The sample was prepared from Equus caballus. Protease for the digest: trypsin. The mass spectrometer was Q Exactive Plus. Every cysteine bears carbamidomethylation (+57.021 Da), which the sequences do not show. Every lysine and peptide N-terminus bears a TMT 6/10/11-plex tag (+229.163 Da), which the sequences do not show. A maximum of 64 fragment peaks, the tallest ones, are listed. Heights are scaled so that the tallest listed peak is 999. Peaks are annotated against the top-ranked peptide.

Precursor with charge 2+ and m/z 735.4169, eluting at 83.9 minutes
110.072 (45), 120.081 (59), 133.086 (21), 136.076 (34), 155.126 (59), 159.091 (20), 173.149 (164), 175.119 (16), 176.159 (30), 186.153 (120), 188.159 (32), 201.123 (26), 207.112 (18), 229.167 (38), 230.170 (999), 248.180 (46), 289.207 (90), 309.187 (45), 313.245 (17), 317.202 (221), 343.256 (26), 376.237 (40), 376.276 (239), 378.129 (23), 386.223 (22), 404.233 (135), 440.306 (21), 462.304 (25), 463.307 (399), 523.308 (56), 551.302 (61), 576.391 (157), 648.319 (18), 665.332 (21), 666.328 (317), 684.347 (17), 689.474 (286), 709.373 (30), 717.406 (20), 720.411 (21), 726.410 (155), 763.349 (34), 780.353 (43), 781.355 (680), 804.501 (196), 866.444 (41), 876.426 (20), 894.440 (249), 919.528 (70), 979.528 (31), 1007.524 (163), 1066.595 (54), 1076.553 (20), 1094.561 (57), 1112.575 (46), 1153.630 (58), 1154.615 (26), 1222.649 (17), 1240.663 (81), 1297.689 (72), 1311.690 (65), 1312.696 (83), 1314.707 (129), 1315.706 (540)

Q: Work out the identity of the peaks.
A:
376.276  y1
463.307  y2
576.391  y3
689.474  y4
804.501  y5
919.528  y6
1066.595  y7
1153.630  y8
317.202  b1
404.233  b2
551.302  b3
666.328  b4
781.355  b5
894.440  b6
1007.524  b7
1094.561  b8
386.223  b2-H2O
648.319  b4-H2O
763.349  b5-H2O
876.426  b6-H2O
1076.553  b8-H2O
289.207  a1
376.237  a2
523.308  a3
866.444  a6
979.528  a7
726.410  precursor-H2O++
201.123  internal IS
378.129  internal FDD
120.081  immonium F
230.170  cleaved tag

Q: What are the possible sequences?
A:
* SSFDDLISK	0.99

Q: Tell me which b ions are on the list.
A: b1, b2, b3, b4, b5, b6, b7 and b8.

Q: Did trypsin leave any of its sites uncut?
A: None.

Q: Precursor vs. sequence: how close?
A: m/z (calc) = 735.4162; error = +0.9 ppm.